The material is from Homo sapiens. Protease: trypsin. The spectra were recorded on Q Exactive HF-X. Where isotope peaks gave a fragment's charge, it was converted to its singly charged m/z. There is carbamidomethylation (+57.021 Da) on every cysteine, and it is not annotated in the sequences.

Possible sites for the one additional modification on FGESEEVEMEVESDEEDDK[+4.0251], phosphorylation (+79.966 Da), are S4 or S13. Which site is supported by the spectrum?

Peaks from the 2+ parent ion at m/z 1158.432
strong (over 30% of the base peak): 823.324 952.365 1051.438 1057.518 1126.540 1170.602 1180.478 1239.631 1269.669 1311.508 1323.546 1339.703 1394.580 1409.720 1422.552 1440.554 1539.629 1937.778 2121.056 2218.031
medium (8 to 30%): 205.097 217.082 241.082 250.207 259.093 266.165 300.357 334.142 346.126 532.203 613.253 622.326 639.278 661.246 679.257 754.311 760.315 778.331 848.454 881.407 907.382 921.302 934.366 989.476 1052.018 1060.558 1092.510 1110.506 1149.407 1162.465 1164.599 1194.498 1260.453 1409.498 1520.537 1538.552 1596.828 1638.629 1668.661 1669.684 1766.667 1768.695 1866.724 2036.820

The site is S13: FGESEEVEMEVES[+79.9663]DEEDDK[+4.0251]. There is a fit between b6 at 679.257, y11 at 1409.498 and y14 at 1766.667 and S13, and none between b6 at 679.257, y11 at 1409.498 and y14 at 1766.667 and S4.

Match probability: 99%
Peaks accounted for:
205.097,b2
217.082,ES internal
241.082,EE-H2O internal
259.093,EE internal
266.165,y2
334.142,b3
346.126,ESE internal
532.203,b5-H2O
639.278,y5
661.246,b6-H2O
679.257,b6
754.311,y6
760.315,b7-H2O
778.331,b7
823.324,y7-H3PO4
907.382,b8
921.302,y7
952.365,y8-H3PO4
1051.438,y9-H3PO4
1149.407,y9
1180.478,y10-H3PO4
1260.453,y10-H2O
1311.508,y11-H3PO4
1409.498,y11
1440.554,y12-H3PO4
1520.537,y12-H2O
1538.552,y12
1539.629,y13-H3PO4
1668.661,y14-H3PO4
1766.667,y14